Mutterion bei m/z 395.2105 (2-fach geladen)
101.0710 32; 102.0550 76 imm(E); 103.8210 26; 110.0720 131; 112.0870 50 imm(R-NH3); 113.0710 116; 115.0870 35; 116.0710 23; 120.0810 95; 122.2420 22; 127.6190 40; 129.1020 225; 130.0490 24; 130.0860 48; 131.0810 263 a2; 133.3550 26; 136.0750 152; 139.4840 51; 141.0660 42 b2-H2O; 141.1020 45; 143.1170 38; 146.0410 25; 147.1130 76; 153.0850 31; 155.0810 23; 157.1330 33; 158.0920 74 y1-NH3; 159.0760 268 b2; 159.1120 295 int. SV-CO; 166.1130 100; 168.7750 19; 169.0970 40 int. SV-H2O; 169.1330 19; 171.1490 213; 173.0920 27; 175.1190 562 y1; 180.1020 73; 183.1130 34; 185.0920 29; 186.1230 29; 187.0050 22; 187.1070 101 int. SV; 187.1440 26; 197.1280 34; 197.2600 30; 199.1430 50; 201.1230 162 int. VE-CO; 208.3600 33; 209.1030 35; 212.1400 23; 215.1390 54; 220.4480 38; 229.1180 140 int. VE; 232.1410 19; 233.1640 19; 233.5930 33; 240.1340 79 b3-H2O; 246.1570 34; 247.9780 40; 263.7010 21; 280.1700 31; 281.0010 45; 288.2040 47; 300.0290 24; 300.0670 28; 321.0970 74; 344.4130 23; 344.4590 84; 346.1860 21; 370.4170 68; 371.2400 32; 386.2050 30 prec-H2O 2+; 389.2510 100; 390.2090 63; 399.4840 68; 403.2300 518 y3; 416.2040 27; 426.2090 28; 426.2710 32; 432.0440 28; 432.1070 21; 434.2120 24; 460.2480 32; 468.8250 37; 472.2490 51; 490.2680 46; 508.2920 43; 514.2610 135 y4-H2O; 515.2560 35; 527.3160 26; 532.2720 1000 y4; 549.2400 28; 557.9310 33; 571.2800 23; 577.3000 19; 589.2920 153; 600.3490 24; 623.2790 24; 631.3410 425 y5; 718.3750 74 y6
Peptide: ASVEIDR
Confidence: 0.99
Other candidates: n/a
Elemental formula: C32H56N10O13
Error: +4.6 ppm
Explained intensity: 53%
Backbone bonds with an ion: 5 of 6
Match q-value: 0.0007
Protein match: Large ribosomal subunit protein bL20 (rplT, P0A7L5)
Location: 86-92
Observed mass: 788.406 Da

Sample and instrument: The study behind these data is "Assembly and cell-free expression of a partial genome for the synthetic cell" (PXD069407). Recorded for this sample: material: cell-free expression reaction (PURE system); time: 16 h at 37 °C; extract: tryptic digest. Proteolysis was carried out with trypsin. Spectra from Q Exactive.